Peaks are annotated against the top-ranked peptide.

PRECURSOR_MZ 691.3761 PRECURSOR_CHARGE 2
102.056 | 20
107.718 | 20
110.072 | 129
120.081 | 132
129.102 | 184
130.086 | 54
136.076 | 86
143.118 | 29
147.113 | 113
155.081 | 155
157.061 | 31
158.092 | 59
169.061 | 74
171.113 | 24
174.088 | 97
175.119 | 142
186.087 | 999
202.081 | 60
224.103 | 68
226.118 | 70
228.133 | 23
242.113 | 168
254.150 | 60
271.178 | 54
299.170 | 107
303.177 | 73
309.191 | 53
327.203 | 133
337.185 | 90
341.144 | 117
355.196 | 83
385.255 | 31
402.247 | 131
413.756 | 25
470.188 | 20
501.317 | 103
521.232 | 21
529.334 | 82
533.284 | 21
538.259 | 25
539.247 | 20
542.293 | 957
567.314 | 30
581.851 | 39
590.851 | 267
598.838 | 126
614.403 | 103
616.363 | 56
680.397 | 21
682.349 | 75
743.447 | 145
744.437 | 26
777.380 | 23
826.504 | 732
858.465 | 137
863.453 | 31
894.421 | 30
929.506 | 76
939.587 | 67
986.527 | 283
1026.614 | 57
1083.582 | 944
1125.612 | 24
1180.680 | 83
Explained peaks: 102.06 (E immonium), 155.08 (internal PG), 158.09 (a2+), 169.06 (b2-NH3+), 175.12 (y1+), 186.09 (b2+), 226.12 (internal PGA), 228.13 (internal NL), 271.18 (a3+), 299.17 (b3+), 303.18 (y2+), 327.20 (internal VVQ), 402.25 (y3+), 470.19 (internal PGAEN[Deamidated]), 501.32 (y4+), 533.28 (y10-H2O++), 542.29 (y10++), 598.84 (y11++), 614.40 (y5+), 858.47 (y7+), 929.51 (y8+), 986.53 (y9+), 1083.58 (y10+)
Sequence: ANLPGAEN[Deamidated]LVVQR [95%]
Mass error: +1.1 ppm | Matched intensity: 58% | Backbone bonds with an ion: 10 of 12 | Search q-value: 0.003 | Observed mass: 1380.738 Da | Stretches of unproven order: A1-N2, E7-N8

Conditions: Recorded for this sample: organism: Frankia alni; strain: ACN14a. Proteins were proteolysed with trypsin. Instrument: Q Exactive HF.